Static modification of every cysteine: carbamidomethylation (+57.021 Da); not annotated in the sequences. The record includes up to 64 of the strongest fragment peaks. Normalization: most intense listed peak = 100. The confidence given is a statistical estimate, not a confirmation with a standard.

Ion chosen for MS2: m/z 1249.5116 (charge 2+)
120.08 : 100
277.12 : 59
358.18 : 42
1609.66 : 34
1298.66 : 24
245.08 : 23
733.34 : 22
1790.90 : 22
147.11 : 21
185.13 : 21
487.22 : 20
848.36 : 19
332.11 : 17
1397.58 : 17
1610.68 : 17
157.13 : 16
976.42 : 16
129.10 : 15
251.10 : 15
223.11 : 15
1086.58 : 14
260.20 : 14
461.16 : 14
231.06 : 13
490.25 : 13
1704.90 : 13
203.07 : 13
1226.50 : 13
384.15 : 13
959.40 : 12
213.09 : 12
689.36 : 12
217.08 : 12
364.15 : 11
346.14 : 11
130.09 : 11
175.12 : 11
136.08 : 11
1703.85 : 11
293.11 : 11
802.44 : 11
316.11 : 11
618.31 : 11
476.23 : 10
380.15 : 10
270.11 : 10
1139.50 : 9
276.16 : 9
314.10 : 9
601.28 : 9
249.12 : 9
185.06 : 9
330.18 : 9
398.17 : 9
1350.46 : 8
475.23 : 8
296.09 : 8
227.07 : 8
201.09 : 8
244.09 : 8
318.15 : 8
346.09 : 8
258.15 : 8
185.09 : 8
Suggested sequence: (pyro)-QVFESDEAPDGNSYQDDQDDLK (prob. 0.99)
Backbone bonds with an ion: 12 of 21 | Protein: Dedicator of cytokinesis protein 7 (DOCK7, Q96N67) | Position in protein: 156-177
Identified fragments:
120.08	immonium F
129.10	y1-H2O
130.09	y1-NH3
136.08	immonium Y
147.11	y1
185.06	SD-H2O internal
185.09	PD-CO internal
201.09	EA internal
203.07	SD internal
213.09	PD internal
217.08	ES internal
223.11	SY-CO internal
227.07	DE-H2O internal
231.06	DD internal
244.09	QD internal
245.08	DE internal
249.12	FE-CO internal
251.10	SY internal
260.20	y2
270.11	PDG internal
277.12	FE internal
314.10	ESD-H2O internal
316.11	DEA internal
330.18	a3
332.11	ESD internal
346.14	FES-H2O internal
358.18	b3
364.15	FES internal
384.15	PDGN internal
487.22	b4
490.25	y4
601.28	y5-NH3
618.31	y5
733.34	y6
848.36	y7
959.40	y8-NH3
976.42	y8
1139.50	y9
1397.58	y12
1609.66	y14

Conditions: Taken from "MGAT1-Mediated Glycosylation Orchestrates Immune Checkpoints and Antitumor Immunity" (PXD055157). The sample is from Homo sapiens. Conditions of this sample: strain: MDA-MB-468; material: cell lysate; extract: anti-Flag immunopurification, on-bead digest. Protease used: trypsin. The instrument in this experiment was Q Exactive Plus; ions were fragmented by HCD.